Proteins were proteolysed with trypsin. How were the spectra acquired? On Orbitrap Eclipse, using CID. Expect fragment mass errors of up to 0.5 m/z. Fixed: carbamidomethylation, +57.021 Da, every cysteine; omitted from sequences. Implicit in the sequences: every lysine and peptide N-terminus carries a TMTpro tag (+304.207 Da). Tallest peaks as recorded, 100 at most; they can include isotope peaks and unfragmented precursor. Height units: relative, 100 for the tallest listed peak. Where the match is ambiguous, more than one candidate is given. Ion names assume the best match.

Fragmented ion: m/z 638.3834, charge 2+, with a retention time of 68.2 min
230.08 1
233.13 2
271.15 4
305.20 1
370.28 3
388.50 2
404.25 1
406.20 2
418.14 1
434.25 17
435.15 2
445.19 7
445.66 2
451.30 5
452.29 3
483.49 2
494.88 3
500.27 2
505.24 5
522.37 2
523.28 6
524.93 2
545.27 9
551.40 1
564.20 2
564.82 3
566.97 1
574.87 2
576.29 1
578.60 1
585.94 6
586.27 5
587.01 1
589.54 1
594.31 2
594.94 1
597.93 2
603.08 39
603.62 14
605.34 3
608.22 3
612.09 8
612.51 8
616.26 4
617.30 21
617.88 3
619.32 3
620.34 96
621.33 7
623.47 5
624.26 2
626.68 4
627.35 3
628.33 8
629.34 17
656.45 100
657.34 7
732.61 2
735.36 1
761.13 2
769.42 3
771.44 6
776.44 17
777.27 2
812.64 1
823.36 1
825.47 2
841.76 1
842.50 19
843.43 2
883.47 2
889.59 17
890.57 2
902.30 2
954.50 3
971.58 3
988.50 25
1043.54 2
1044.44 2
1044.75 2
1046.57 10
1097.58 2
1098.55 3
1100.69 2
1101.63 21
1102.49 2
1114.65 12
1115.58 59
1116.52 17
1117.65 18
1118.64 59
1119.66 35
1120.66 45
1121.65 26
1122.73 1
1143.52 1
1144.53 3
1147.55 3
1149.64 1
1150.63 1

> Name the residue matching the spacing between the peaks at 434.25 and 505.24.
The gap comes to 70.99. The residue that fits is alanine (A), residue mass 71.04.

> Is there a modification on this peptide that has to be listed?
Modifications to report: none.

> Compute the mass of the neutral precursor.
1274.752 Da, the result of (m/z minus 1.00728) times 2.

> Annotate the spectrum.
* 500.27 = y4
* 656.45 = y6
* 771.44 = y7
* 842.50 = y8
* 434.25 = b1
* 505.24 = b2
* 620.34 = b3
* 776.44 = b5
* 889.59 = b6
* 988.50 = b7
* 1101.63 = b8
* 271.15 = y2-NH3
* 370.28 = y3-NH3
* 629.34 = p-H2O^2
* 435.15 = b1+i
* 621.33 = b3+i
* 657.34 = y6+i
* 777.27 = b5+i
* 843.43 = y8+i
* 890.57 = b6+i
* 1102.49 = b8+i

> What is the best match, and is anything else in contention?
EADGVLVLR (prob. 0.99)